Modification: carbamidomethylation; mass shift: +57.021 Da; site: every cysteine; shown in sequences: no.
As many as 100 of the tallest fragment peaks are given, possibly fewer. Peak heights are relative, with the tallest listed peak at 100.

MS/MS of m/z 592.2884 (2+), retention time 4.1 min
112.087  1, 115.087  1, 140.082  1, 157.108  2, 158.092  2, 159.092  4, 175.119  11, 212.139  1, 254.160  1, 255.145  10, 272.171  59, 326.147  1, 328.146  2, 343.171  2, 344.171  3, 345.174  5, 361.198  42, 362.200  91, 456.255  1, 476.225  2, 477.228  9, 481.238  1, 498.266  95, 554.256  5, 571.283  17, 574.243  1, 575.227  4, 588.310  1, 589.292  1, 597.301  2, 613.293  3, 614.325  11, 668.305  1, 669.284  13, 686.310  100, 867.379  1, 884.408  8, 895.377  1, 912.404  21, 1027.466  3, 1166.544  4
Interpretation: RGELDDPEPR
Confidence in the match: 0.99
Calculated monoisotopic mass: 1182.5629 Da | Cleavages seen: 7 of 9 | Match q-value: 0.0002 | Neutral mass: 1182.562 Da | Order not fixed by the main ion series: G2-E3, P7-E8
Peaks accounted for:
175.119 → y1+
272.171 → y2+
498.266 → y4+
613.293 → y5+
1027.466 → y9+
343.171 → b3+
456.255 → b4+
571.283 → b5+
686.310 → b6+
912.404 → b8+
157.108 → y1-H2O+
158.092 → y1-NH3+
254.160 → y2-H2O+
255.145 → y2-NH3+
481.238 → y4-NH3+
326.147 → b3-NH3+
554.256 → b5-NH3+
668.305 → b6-H2O+
669.284 → b6-NH3+
895.377 → b8-NH3+
884.408 → a8+
112.087 → imm R-NH3

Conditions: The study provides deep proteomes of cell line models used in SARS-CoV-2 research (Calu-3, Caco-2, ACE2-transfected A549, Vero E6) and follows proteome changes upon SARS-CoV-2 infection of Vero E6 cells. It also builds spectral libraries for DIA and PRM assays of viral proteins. Recorded for this sample: material: cells. enzyme=trypsin. Spectra were acquired on Orbitrap Fusion Lumos.